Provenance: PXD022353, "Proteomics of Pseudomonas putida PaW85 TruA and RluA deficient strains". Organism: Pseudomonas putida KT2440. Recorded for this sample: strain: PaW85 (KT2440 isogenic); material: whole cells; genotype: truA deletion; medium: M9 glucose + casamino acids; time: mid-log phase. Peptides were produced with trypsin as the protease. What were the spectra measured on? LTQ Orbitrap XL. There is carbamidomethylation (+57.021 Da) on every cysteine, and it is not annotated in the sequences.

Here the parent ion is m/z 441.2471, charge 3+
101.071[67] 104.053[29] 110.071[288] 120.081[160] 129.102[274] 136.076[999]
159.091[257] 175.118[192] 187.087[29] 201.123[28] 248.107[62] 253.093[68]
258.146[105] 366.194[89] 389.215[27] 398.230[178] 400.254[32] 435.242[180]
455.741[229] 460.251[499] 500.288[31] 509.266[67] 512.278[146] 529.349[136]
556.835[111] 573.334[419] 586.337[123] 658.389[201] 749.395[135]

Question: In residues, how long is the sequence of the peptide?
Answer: Its length is 11 residues.

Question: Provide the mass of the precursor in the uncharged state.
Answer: From (m/z − 1.00728) × 3 we get 1320.719 Da.

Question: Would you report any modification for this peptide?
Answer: No, none to report.

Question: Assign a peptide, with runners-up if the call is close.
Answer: KTVAWYLANQK, 0.99

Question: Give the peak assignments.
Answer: 101.07 (imm(Q)), 129.10 (y1-H2O+), 136.08 (imm(Y)), 159.09 (imm(W)), 201.12 (internal TV), 258.15 (y2-NH3+), 366.19 (b6-H2O++), 389.22 (y3+), 400.25 (b4+), 435.24 (parent-H2O+++), 460.25 (y4+), 573.33 (y5+), 586.34 (b5+), 749.40 (b6+)

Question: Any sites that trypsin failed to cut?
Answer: Yes, 1: after K1.

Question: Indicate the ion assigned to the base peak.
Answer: The identity of the m/z 136.076 peak is imm(Y): the immonium ion of tyrosine.

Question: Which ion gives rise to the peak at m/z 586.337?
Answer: Assignment for m/z 586.337: b5+, i.e. the first 5 residues (KTVAW), charge 1+.

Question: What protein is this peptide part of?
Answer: dTDP-glucose 4,6-dehydratase (rffG, Q88LZ1), residues 333 to 343.